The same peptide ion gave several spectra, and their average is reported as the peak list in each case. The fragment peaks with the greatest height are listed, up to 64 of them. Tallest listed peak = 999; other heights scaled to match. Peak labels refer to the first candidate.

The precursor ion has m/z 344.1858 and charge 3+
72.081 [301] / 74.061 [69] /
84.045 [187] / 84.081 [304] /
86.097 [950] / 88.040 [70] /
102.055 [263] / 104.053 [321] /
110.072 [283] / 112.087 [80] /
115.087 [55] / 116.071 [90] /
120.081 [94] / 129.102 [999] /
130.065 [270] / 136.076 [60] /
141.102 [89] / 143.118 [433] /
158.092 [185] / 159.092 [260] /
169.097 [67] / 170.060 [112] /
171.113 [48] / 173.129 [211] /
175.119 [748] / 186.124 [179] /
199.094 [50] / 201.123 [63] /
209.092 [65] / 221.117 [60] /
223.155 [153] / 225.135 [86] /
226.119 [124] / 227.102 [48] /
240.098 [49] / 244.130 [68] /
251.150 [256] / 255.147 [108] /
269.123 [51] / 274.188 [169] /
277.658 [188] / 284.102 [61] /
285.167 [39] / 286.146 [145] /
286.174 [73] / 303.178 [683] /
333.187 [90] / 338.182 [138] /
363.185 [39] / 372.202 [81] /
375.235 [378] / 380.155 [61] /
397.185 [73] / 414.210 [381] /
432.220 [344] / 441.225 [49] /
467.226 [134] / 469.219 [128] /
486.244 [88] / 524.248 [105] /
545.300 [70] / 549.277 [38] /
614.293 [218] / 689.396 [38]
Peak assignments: y1 (175.119), y2 (303.178), y3 (432.220), y4 (545.300), b2 (186.124), b3 (372.202), b4 (486.244), y1-NH3 (158.092), y2-H2O (285.167), y3-H2O (414.210), b2-NH3 (169.097), b4-NH3 (469.219), precursor-H2O 3+ (338.182), imm E-H2O (84.045), imm K-NH3 (84.081), imm L/I (86.097), imm E (102.055), imm R-NH3 (112.087), imm W (159.092)
Leading candidate: GKWNLEQR
Probability: 0.99
Mods: none
Chemical formula: C45H71N15O13
Share of listed intensity explained: 44%
Backbone bonds with an ion: 6 of 7

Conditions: Sample species: Escherichia coli. Fragmentation type: HCD.